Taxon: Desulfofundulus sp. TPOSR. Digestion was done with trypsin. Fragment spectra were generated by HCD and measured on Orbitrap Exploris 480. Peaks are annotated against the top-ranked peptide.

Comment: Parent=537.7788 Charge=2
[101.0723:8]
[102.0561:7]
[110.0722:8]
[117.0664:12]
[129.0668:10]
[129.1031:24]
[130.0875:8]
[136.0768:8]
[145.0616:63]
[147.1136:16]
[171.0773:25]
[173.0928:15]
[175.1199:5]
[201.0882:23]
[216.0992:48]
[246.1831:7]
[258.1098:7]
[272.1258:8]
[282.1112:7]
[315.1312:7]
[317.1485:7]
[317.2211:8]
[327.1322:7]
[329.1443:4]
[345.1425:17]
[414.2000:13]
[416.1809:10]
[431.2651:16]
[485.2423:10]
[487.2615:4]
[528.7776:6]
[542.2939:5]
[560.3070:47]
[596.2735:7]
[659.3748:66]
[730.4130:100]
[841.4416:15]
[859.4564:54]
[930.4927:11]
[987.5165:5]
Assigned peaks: 147.1136 (y1) | 246.1831 (y2) | 317.2211 (y3) | 431.2651 (y4) | 560.3070 (y5) | 659.3748 (y6) | 730.4130 (y7) | 859.4564 (y8) | 930.4927 (y9) | 987.5165 (y10) | 145.0616 (b2) | 216.0992 (b3) | 345.1425 (b4) | 416.1809 (b5) | 129.1031 (y1-H2O) | 130.0875 (y1-NH3) | 542.2939 (y5-H2O) | 841.4416 (y8-H2O) | 327.1322 (b4-H2O) | 117.0664 (a2) | 317.1485 (a4) | 528.7776 (parent-H2O++) | 101.0723 (internal GA-CO) | 129.0668 (internal GA) | 173.0928 (internal AE-CO) | 201.0882 (internal AE) | 258.1098 (internal GAE) | 272.1258 (internal AEA) | 315.1312 (internal ENA) | 414.2000 (internal AVEN) | 102.0561 (immonium E)
Best hit: SGAEAVENAVK
Estimated probability: 99%
Close rivals: none in contention
Chemical formula: C44H75N13O18
Monoisotopic mass: 1073.5353 Da
Precursor error: +7.2 ppm
Share of listed intensity explained: 89%
Cleavages seen: 10 of 10
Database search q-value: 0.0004
Specificity: one end was not made by the enzyme